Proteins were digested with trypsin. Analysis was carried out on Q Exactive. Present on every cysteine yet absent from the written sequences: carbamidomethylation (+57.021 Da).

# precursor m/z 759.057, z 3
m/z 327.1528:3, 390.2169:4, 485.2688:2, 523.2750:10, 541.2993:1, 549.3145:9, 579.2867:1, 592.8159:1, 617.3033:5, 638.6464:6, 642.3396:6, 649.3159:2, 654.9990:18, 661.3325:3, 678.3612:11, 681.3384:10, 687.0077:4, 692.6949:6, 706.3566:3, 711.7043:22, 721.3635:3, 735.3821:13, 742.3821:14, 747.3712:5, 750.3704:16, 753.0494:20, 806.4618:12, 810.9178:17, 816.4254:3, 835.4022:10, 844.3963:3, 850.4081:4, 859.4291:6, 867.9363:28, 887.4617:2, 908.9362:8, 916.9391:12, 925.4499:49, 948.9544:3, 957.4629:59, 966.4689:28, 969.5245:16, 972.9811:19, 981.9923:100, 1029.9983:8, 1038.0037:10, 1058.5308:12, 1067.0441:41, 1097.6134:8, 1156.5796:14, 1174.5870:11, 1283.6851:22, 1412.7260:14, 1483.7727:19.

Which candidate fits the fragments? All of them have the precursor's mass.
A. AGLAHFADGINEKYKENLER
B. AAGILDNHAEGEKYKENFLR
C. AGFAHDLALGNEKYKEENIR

Choice B, AAGILDNHAEGEKYKENFLR. A count of matched b and y ions gives 1 for A, 17 for B and 0 for C.

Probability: 99%
Identified fragments:
- y16 2+, 981.9923
- y15 2+, 925.4499
- y18 2+, 1067.0441
- y14 2+, 867.9363
- y18 3+, 711.7043
- y10, 1283.6851
- precursor-H2O 3+, 753.0494
- y12, 1483.7727
- y16-H2O 2+, 972.9811
- y13 2+, 810.9178
- y7, 969.5245
- y12 2+, 742.3821
- y11, 1412.7260
- y19 3+, 735.3821
- y15-NH3 2+, 916.9391
- y18-NH3 2+, 1058.5308
- y6, 806.4618
- y5, 678.3612
- y4, 549.3145
- y8, 1097.6134
- y10 2+, 642.3396
- y14-NH3 2+, 859.4291
- y17 3+, 692.6949
- y5-NH3, 661.3325
- y7 2+, 485.2688
- b6, 541.2993